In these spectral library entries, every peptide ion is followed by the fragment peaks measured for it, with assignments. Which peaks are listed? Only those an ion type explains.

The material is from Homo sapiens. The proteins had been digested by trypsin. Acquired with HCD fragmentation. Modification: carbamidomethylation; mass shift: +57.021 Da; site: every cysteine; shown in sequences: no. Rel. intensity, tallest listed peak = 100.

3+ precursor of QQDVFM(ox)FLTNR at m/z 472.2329
mz:390.21 int:100 y3
mz:120.08 int:84 immonium F
mz:650.36 int:82 y5
mz:503.30 int:61 y4
mz:618.29 int:30 b5
mz:453.21 int:26 b4-18
mz:355.13 int:25 b3-17
mz:600.28 int:24 b5-18
mz:175.12 int:21 y1
mz:454.20 int:19 b4-17
mz:354.14 int:15 b3-18
mz:240.10 int:13 b2-17
mz:733.40 int:11 y6-64
mz:373.19 int:10 y3-17
mz:289.16 int:9 y2
mz:272.14 int:9 y2-17
mz:295.11 int:8 FM(ox) internal
mz:632.35 int:8 y5-18
mz:747.32 int:7 b6-18
mz:372.15 int:7 b3
mz:485.28 int:7 y4-18
mz:765.33 int:7 b6
mz:233.17 int:5 FL-28 internal
mz:797.40 int:5 y6
mz:748.31 int:5 b6-17
mz:633.34 int:5 y5-17
mz:880.47 int:5 y7-64
mz:158.09 int:5 y1-17
mz:486.27 int:5 y4-17
mz:239.11 int:4 b2-18
mz:257.13 int:4 b2
mz:216.10 int:4 TN internal
mz:267.12 int:4 FM(ox)-28 internal
mz:343.16 int:4 QDV internal
mz:590.29 int:4 a5
mz:372.20 int:3 y3-18
mz:362.17 int:3 DVF internal
mz:261.16 int:2 FL internal
mz:215.14 int:2 LT internal
mz:894.39 int:2 b7-18
mz:112.09 int:2 immonium R-17
mz:701.33 int:2 b6-64
mz:244.09 int:2 QD internal
mz:442.18 int:2 FM(ox)F internal
mz:912.39 int:2 b7
Chance of being right: 99%